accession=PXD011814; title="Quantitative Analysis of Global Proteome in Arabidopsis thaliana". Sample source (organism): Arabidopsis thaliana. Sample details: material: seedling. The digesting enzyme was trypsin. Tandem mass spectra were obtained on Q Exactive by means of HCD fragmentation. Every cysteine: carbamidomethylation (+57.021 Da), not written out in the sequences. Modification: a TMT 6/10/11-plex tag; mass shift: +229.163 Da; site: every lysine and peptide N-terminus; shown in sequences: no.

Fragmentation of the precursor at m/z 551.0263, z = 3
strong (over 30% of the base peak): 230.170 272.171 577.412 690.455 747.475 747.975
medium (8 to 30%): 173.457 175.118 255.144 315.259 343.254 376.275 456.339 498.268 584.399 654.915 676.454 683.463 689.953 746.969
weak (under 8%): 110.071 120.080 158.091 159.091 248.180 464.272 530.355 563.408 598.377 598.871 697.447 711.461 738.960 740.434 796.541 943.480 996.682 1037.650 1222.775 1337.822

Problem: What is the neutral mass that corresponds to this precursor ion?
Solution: 1650.057 Da, obtained as 3 × (m/z − 1.00728).

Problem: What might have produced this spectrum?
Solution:
#1 LLQVLKPEPR, probability 0.99

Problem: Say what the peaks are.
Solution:
- 175.118: y1
- 272.171: y2
- 498.268: y4
- 598.377: y8^2+
- 654.915: y9^2+
- 343.254: b1
- 456.339: b2
- 584.399: b3
- 683.463: b4
- 796.541: b5
- 577.412: b6^2+
- 690.455: b8^2+
- 158.091: y1-NH3
- 255.144: y2-NH3
- 315.259: a1
- 697.447: internal-LKPE
- 230.170: cleaved tag

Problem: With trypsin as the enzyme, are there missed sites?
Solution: None.

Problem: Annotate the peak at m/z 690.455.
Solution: m/z 690.455 is labelled b8^2+, which refers to the first 8 residues (LLQVLKPE), charge 2+.